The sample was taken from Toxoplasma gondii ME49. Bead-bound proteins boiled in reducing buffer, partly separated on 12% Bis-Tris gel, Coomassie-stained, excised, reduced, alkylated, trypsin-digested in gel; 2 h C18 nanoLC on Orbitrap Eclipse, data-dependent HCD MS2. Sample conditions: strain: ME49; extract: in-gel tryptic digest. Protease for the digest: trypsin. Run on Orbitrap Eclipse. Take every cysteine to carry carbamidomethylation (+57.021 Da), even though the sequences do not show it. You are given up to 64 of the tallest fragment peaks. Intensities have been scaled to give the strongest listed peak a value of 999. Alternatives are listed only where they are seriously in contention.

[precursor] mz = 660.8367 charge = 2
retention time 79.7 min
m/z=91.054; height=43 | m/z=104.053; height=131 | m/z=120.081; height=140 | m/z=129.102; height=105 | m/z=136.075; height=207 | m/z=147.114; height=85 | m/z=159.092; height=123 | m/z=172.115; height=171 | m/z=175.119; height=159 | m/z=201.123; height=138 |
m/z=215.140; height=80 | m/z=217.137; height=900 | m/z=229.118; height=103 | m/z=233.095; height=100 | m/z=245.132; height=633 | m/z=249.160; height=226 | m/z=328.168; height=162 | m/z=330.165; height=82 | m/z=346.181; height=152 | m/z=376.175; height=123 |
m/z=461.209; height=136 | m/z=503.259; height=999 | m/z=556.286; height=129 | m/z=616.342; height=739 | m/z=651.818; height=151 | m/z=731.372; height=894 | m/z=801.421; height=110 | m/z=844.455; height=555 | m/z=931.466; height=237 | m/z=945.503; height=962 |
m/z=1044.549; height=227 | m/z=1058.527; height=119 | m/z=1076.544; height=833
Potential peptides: {"MLMTLDIPGSSR": 0.99}
Molecular formula: C55H97N15O18S2
Theoretical neutral mass: 1319.6577 Da
Precursor error: +0.8 ppm
Cleavages seen: 7 of 11
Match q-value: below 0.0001
Precursor neutral mass: 1319.659 Da
Residues whose order the peaks leave open: M1-L2, P8-S11
Peak annotations:
  104.053 imm M
  175.119 y1+
  201.123 int(LD-CO)
  215.140 int(TL)
  217.137 a2+
  229.118 int(LD)
  233.095 int(MT)
  245.132 b2+
  328.168 int(LMT-H2O)
  330.165 int(TLD)
  346.181 int(LMT)
  376.175 b3+
  461.209 int(MTLD)
  503.259 y5+
  616.342 y6+
  731.372 y7+
  844.455 y8+
  945.503 y9+
  1058.527 y10-H2O+
  1076.544 y10+